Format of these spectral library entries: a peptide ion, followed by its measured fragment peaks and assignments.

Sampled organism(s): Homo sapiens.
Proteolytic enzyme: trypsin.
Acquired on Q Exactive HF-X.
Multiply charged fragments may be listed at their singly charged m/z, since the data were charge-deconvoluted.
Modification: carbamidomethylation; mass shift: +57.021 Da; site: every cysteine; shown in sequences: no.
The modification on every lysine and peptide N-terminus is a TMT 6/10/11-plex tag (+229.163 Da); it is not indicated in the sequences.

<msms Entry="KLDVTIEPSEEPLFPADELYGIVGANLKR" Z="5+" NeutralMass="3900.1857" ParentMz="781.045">
<x>102.055 120.081 141.102 175.119 183.149 211.144 230.170 284.125 296.124 314.136 413.168 443.177 526.250 815.539 887.562 914.608 986.631 1015.656 1128.739 1156.736 1229.788 1257.782 1319.800 1354.836 1423.856 1432.885 1441.866 1542.916 1552.901 1561.937 1570.910 1671.958 1676.954 1699.952 1747.991 1797.005 1845.043 1910.085 1992.111 2202.252</x>
<rel_int>7 20 4 5 14 13 7 10 5 5 13 11 4 15 9 5 11 18 26 26 4 100 32 7 10 14 13 6 12 12 25 5 18 66 18 7 96 4 20 6</rel_int>
<ann>"imm. E" "imm. F" "" "y1+" "PL-CO internal" "PL internal" "intact tag" "PAD internal" "EPS-H2O internal" "EPS internal" "PADE internal" "EPSE internal" "PADEL internal" "b3+" "y6+" "b4+" "y7+" "b5+" "b6+" "y9+" "a7+" "b7+" "y10+" "b8+" "b9-H2O+" "y11+" "b9+" "a10+" "b10-H2O+" "y12+" "b10+" "a11+" "y13+" "b11+" "y14+" "b12+" "y15+" "b13+" "y16+" "y18+"</ann>
</msms>
Certainty: very strong, 99%

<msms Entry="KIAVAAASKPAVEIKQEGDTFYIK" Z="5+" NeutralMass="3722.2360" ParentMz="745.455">
<x>120.081 136.075 230.170 376.275 489.360 576.355 587.426 652.423 656.345 672.515 700.510 742.052 771.548 870.617 900.538 941.654 1012.692 1083.727 1283.641 1528.019 1696.108 1924.220 2196.231 2394.566 2651.661 2782.595 2823.712 2853.628 2924.762 2952.704 3023.740 3043.833 3071.829 3234.889 3407.994 3414.998 3494.082 3550.097 3566.119 3569.119</x>
<rel_int>15 10 40 40 20 17 15 18 11 12 18 9 41 27 18 22 18 15 18 40 12 18 33 9 18 10 71 20 23 12 10 11 19 17 15 11 9 12 100 63</rel_int>
<ann>"imm. F" "imm. Y" "intact tag" "y1+" "y2+" "" "b1+" "y3+" "y9-H2O++" "a2+" "b2+" "prec-NH3^5" "b3+" "b4+" "y5+" "b5+" "b6+" "b7+" "" "b9+" "b11+" "b13+" "y15+" "b15+" "b17+" "y19+" "b19+" "y20+" "b20+" "y21+" "y22+" "a21+" "b21+" "b22+" "" "" "" "" "" ""</ann>
</msms>
Certainty: very strong, 99%